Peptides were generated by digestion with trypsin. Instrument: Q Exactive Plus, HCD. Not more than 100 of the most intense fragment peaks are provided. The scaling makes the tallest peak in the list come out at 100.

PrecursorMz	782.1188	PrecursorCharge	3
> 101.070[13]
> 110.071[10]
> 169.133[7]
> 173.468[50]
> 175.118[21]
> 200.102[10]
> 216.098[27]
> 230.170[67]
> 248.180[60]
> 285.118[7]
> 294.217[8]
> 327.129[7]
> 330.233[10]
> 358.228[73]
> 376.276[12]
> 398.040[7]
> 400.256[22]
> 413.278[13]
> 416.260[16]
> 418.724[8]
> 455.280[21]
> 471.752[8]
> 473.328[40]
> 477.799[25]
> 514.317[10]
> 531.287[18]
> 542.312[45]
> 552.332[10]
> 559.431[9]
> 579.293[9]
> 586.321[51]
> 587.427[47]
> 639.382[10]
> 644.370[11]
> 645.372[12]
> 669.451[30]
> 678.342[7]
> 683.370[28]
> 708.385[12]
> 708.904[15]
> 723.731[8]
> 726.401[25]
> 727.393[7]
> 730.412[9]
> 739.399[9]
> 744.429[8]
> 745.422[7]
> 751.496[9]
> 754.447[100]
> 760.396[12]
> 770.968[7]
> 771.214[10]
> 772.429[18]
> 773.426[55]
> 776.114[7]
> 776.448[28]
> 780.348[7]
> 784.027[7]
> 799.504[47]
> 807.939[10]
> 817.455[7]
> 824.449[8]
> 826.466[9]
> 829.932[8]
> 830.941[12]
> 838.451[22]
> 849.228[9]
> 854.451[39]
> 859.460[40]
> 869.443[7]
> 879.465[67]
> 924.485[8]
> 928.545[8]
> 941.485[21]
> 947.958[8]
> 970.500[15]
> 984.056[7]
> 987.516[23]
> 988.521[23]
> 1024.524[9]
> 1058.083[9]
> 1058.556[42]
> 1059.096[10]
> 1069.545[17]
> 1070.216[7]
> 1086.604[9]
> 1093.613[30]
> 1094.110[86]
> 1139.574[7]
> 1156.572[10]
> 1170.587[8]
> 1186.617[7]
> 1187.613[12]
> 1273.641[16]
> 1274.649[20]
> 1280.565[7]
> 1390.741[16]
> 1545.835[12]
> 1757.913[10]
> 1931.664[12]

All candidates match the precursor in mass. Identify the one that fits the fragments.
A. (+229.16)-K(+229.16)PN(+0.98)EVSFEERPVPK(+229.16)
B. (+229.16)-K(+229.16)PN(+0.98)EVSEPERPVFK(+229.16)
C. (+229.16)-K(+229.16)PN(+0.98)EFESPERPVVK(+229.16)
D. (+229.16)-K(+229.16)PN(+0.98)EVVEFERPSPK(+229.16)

A.

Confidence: 0.99
Annotation: {"230.170": "tag ion", "294.217": "b1^2", "376.276": "y1", "400.256": "b3^2", "413.278": "y5^2", "473.328": "y2", "477.799": "y6^2", "514.317": "b5^2", "542.312": "y7^2", "559.431": "a1", "587.427": "b1", "669.451": "y4", "708.904": "y10^2", "760.396": "b9^2", "773.426": "y11^2", "776.114": "prec-H2O^3", "776.448": "prec-NH3^3", "799.504": "b3", "829.932": "b10-NH3^2", "830.941": "y12^2", "838.451": "b10^2", "879.465": "y13^2", "928.545": "b4", "1390.741": "b8", "1545.835": "y11", "1757.913": "y13"}